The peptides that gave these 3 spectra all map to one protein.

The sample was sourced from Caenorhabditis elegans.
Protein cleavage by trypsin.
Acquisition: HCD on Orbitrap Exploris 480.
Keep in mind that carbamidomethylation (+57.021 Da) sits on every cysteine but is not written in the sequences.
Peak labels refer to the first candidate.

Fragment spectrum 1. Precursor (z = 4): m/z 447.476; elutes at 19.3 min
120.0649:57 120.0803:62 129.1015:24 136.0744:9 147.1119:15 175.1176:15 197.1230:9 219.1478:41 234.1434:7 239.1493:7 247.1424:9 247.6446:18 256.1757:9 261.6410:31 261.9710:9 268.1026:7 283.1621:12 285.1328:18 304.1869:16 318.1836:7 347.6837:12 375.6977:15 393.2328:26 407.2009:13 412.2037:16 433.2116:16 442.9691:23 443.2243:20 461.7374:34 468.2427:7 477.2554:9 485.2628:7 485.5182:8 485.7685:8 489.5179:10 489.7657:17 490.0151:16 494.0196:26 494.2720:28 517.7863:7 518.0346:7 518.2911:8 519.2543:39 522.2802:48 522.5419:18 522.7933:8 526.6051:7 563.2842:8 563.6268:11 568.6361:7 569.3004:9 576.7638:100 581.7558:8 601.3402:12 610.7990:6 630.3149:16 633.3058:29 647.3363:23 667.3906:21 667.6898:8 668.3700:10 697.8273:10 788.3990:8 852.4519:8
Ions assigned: 120.0803 -> b2-NH3 2+; 136.0744 -> immonium Y; 175.1176 -> y1; 197.1230 -> b3 2+; 239.1493 -> b2-NH3; 247.6446 -> y3 2+; 256.1757 -> b2; 261.6410 -> b4 2+; 283.1621 -> y4 2+; 318.1836 -> b5 2+; 347.6837 -> y5 2+; 375.6977 -> b6 2+; 393.2328 -> b3; 412.2037 -> y6 2+; 433.2116 -> b7 2+; 442.9691 -> p-H2O 4+; 443.2243 -> p-NH3 4+; 461.7374 -> y7 2+; 477.2554 -> y3-NH3; 519.2543 -> y8 2+; 522.2802 -> b4; 576.7638 -> y9 2+; 633.3058 -> y10 2+; 697.8273 -> y11 2+
Match: VRHEIDDVEEAYRR
ID confidence: 99%

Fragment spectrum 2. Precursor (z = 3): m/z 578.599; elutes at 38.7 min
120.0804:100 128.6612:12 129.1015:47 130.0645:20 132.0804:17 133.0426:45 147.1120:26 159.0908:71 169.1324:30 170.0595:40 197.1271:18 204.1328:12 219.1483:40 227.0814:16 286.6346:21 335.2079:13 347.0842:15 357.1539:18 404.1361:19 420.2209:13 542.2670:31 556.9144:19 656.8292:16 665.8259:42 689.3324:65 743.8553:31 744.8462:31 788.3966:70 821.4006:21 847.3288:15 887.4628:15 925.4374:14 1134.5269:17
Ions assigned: 120.0804 -> immonium F; 129.1015 -> y1-H2O; 133.0426 -> immonium C(cam); 147.1120 -> y1; 159.0908 -> immonium W; 169.1324 -> internal-PV-CO; 197.1271 -> internal-PV; 204.1328 -> y2; 357.1539 -> internal-CPV; 404.1361 -> b3; 542.2670 -> y5; 656.8292 -> y12-H2O 2+; 665.8259 -> y12 2+; 689.3324 -> y6; 788.3966 -> y7; 847.3288 -> b7; 887.4628 -> y8; 1134.5269 -> y10
Match: WGCPVSCVVFSHNGK
ID confidence: 99%

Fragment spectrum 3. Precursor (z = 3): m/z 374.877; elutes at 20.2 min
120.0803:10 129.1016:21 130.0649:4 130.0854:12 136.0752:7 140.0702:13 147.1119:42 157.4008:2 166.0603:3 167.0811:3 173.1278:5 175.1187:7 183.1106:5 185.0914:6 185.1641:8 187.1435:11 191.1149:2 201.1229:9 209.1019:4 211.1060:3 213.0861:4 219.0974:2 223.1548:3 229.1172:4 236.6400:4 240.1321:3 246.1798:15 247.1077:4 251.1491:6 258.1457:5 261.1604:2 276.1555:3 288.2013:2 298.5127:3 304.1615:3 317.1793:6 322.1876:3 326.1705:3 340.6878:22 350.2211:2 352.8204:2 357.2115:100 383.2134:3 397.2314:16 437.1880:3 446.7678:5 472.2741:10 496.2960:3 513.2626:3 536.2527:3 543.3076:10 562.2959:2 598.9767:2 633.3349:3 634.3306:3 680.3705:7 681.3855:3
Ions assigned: 129.1016 -> y1-H2O; 130.0649 -> y2-NH3 2+; 130.0854 -> y1-NH3; 147.1119 -> y1; 173.1278 -> internal-TV-CO; 183.1106 -> internal-TV-H2O; 201.1229 -> internal-TV; 209.1019 -> internal-HA; 211.1060 -> internal-VE-H2O; 213.0861 -> b2-H2O; 223.1548 -> internal-IH-CO; 229.1172 -> internal-VE; 236.6400 -> y4 2+; 251.1491 -> internal-IH; 258.1457 -> y2-H2O; 276.1555 -> y2; 322.1876 -> internal-IHA; 326.1705 -> b6 2+; 340.6878 -> y6 2+; 357.2115 -> y3-H2O; 397.2314 -> y7 2+; 446.7678 -> y8 2+; 472.2741 -> y4; 543.3076 -> y5; 562.2959 -> b5-H2O; 633.3349 -> b6-H2O; 680.3705 -> y6
Match: ETVIHAPVEK
ID confidence: 99%

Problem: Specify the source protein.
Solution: Rad60/SUMO-like domain-containing protein (CELE_T04A8.8, Q22144).

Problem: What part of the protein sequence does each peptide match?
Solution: VRHEIDDVEEAYRR (78-91), ETVIHAPVEK (97-106), WGCPVSCVVFSHNGK (190-204).

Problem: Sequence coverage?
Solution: covered=39; length=328 residues; coverage=12%